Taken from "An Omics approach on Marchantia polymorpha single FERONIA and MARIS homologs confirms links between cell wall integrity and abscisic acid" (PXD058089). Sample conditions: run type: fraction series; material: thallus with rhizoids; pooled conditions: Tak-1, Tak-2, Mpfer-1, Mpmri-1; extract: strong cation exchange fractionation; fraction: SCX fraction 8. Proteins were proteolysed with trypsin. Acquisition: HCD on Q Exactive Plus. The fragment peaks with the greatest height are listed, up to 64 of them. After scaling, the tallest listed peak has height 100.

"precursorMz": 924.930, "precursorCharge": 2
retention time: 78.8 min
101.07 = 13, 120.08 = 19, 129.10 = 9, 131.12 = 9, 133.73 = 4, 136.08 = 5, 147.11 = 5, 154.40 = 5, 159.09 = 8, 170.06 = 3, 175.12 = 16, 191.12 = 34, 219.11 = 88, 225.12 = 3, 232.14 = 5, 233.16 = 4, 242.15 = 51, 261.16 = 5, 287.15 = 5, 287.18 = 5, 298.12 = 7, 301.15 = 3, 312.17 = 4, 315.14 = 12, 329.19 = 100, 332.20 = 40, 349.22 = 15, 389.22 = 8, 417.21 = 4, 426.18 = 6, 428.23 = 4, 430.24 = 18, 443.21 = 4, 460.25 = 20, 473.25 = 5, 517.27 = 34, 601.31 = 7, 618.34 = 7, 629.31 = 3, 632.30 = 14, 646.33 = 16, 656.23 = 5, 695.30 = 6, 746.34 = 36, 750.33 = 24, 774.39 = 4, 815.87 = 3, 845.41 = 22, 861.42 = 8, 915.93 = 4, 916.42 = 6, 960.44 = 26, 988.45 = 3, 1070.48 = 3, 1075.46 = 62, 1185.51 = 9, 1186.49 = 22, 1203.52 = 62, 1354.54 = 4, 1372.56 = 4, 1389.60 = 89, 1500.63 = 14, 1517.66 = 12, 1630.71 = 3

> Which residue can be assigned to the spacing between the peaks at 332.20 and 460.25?
The gap comes to 128.05. The residue that fits is glutamine (Q), residue mass 128.06.

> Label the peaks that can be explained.
175.12: y1 | 232.14: y2 | 329.19: y3 | 430.24: y4 | 517.27: y5 | 632.30: y6 | 746.34: y7 | 845.41: y8 | 960.44: y9 | 1075.46: y10 | 1203.52: y11 | 1389.60: y12 | 695.30: y12++ | 1517.66: y13 | 815.87: y14++ | 219.11: b2 | 332.20: b3 | 460.25: b4 | 646.33: b5 | 774.39: b6 | 312.17: y3-NH3 | 1185.51: y11-H2O | 1186.49: y11-NH3 | 1372.56: y12-NH3 | 1500.63: y13-NH3 | 750.33: y13-H2O++ | 629.31: b5-NH3 | 191.12: a2 | 618.34: a5 | 915.93: prec-H2O++ | 916.42: prec-NH3++ | 233.16: FL-CO internal | 242.15: LQ internal | 261.16: FL internal | 287.15: QW-CO internal | 315.14: QW internal | 389.22: FLQ internal | 428.23: LQW internal | 101.07: imm(Q) | 120.08: imm(F) | 159.09: imm(W)

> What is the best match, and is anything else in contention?
AFLQWQDDVNDSTPGR
How sure: 99%
Close rivals: none close

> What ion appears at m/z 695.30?
Ion y12++ is the peak at m/z 695.30: the last 12 residues (WQDDVNDSTPGR), charge 2+.

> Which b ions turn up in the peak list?
b2, b3, b4, b5 and b6.

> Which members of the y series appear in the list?
y1, y2, y3, y4, y5, y6, y7, y8, y9, y10, y11, y12, y13 and y14.